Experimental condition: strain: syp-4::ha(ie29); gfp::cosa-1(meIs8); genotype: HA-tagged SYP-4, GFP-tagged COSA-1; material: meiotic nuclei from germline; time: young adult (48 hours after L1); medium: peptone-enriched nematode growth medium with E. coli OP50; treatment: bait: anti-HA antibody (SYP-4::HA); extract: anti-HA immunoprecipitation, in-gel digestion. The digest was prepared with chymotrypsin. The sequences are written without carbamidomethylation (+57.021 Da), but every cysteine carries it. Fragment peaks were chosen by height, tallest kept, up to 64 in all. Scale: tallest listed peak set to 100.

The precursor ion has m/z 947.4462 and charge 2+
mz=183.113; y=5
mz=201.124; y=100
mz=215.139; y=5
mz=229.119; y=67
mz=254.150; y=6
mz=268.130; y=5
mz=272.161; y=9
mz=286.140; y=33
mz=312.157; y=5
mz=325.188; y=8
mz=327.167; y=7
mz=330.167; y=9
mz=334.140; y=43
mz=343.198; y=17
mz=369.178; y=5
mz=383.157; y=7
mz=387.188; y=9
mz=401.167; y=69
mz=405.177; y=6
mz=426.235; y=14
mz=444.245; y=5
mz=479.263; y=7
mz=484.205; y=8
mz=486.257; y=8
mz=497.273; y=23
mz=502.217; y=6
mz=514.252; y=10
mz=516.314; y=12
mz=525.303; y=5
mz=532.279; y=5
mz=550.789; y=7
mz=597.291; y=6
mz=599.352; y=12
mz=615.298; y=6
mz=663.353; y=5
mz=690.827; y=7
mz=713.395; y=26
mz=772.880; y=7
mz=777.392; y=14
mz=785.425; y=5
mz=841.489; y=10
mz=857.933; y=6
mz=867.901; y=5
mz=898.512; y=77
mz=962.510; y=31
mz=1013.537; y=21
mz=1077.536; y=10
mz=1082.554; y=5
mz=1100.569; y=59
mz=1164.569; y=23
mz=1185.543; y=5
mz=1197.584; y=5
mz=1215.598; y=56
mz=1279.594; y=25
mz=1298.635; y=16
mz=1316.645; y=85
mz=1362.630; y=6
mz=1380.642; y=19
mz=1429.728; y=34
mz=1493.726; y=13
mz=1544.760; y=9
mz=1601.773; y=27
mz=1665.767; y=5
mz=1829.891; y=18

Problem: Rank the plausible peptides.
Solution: DLGDLTDSDGKNM[+15.9949]REVL 0.99

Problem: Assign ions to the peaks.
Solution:
- 201.124: a2+
- 229.119: b2+
- 268.130: b3-H2O+
- 286.140: b3+
- 312.157: DLT-H2O internal
- 330.167: DLT internal
- 383.157: b4-H2O+
- 387.188: GDLT internal
- 401.167: b4+
- 486.257: a5+
- 514.252: b5+
- 516.314: y4+
- 597.291: b6-H2O+
- 599.352: y5-CH4SO+
- 615.298: b6+
- 663.353: y5+
- 690.827: y12++
- 713.395: y6-CH4SO+
- 777.392: y6+
- 841.489: y7-CH4SO+
- 898.512: y8-CH4SO+
- 962.510: y8+
- 1013.537: y9-CH4SO+
- 1077.536: y9+
- 1100.569: y10-CH4SO+
- 1164.569: y10+
- 1215.598: y11-CH4SO+
- 1279.594: y11+
- 1316.645: y12-CH4SO+
- 1362.630: y12-H2O+
- 1380.642: y12+
- 1429.728: y13-CH4SO+
- 1493.726: y13+
- 1544.760: y14-CH4SO+
- 1601.773: y15-CH4SO+
- 1665.767: y15+

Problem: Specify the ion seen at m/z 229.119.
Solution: At m/z 229.119 the ion is b2+, which denotes the first 2 residues (DL), charge 1+.